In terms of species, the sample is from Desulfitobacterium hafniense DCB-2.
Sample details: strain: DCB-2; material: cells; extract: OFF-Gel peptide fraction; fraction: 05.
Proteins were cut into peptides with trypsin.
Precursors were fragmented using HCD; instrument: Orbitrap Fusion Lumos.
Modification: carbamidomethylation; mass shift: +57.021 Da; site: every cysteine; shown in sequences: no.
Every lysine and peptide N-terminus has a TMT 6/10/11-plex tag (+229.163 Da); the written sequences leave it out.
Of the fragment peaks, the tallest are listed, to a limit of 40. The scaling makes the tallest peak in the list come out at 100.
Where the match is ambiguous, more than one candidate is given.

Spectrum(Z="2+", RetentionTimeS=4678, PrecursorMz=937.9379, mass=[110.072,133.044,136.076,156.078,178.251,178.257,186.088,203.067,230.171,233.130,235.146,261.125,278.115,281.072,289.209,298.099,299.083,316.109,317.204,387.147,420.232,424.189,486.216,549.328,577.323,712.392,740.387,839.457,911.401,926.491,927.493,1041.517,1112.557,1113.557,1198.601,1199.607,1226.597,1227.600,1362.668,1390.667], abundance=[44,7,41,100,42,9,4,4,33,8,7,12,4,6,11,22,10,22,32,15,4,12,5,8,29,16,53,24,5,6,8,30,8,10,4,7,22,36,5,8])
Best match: SPYYVSDANYVACH (near certain)
Mods: only the fixed ones
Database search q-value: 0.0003
Termini: one end was not made by the enzyme
Order not shown by the fragments: P2-Y3
Fragment assignments:
156.078  y1
740.387  b4
110.072  H immonium
136.076  Y immonium
230.171  cleaved tag
317.204  b1
1041.517  b7
577.323  b3
839.457  b5
316.109  y2
1226.597  b9
298.099  y2-H2O
712.392  a4
387.147  y3
424.189  PYY internal
261.125  PY internal
289.209  a1
1113.557  b8+i
233.130  PY-CO internal
1112.557  b8
549.328  a3
133.044  C(cam) immonium
926.491  b6
486.216  y4
278.115  NY internal
203.067  SD internal
186.088  AN internal
1198.601  a9